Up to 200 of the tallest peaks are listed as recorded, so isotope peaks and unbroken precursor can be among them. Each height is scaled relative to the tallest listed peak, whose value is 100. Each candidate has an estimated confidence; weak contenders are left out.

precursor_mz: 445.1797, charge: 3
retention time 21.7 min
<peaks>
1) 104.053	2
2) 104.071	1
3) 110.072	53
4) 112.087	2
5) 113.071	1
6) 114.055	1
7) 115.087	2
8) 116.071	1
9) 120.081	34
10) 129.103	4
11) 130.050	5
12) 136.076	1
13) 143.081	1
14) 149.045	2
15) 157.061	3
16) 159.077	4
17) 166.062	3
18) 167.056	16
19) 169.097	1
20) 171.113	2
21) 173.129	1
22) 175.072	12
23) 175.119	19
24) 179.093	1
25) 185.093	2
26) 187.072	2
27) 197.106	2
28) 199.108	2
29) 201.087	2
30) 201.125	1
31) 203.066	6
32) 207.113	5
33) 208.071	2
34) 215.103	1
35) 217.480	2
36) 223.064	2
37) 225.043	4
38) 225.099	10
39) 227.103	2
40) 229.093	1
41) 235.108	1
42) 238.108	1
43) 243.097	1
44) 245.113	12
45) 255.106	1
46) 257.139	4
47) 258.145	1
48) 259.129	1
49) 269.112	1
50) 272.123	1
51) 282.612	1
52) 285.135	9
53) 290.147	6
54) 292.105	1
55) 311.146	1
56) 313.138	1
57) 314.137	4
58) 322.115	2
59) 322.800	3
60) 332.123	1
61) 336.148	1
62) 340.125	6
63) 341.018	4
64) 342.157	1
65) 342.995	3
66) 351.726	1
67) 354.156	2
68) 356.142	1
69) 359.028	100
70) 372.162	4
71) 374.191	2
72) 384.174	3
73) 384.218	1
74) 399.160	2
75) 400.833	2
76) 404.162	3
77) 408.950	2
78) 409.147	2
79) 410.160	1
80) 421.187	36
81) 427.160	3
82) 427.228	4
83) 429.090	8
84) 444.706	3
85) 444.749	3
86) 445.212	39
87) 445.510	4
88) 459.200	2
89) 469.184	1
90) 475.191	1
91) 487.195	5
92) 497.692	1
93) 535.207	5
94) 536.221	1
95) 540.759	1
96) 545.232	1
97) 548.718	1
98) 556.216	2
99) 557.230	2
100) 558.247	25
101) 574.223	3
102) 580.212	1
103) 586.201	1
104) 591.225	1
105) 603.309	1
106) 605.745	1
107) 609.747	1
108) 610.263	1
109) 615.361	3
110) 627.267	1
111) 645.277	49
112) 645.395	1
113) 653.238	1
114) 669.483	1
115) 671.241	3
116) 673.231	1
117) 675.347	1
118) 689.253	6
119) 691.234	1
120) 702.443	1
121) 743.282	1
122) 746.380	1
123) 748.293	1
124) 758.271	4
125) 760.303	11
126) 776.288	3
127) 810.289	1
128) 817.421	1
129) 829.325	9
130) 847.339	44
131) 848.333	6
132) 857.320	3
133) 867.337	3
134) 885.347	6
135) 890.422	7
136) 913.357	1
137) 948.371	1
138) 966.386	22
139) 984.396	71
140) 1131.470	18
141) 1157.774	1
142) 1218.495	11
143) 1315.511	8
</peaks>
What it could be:
* DSFHSDSHMDR (0.99)
Chemical formula: C53H76N18O21S
Monoisotopic mass: 1332.5153 Da
Precursor error: +1.5 ppm
Bonds covered: 10 of 10
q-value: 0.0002
Source protein: Protein IWS1 homolog (IWS1, Q96ST2)
Residues: 347-357
Neutral mass: 1332.517 Da
Stretches of unproven order: none
Peak assignments:
175.119,y1
290.147,y2
421.187,y3
558.247,y4
645.277,y5
760.303,y6
847.339,y7
984.396,y8
1131.470,y9
1218.495,y10
609.747,y10++
203.066,b2
487.195,b4
574.223,b5
689.253,b6
776.288,b7
580.212,b10++
404.162,y3-NH3
627.267,y5-H2O
314.137,y5-H2O++
743.282,y6-NH3
829.325,y7-H2O
966.386,y8-H2O
557.230,y9-H2O++
332.123,b3-H2O
469.184,b4-H2O
556.216,b5-H2O
671.241,b6-H2O
758.271,b7-H2O
175.072,a2
459.200,a4
748.293,a7
197.106,int(HS-CO)
207.113,int(SF-CO)
225.099,int(HS)
235.108,int(SF)
257.139,int(FH-CO)
285.135,int(FH)
322.115,int(HSD-H2O)
340.125,int(HSD)
356.142,int(SHM)
427.160,int(HSDS)
104.053,imm. M
110.072,imm. H
112.087,imm. R-NH3
120.081,imm. F
258.145,int(FH-CO) 13C

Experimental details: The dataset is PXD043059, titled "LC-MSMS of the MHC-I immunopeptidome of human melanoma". The sample originates from Homo sapiens. Conditions of this sample: extract: MHC class I immunoprecipitated peptides. Enzyme field: none; sample not digested. The spectra were recorded on orbitrap.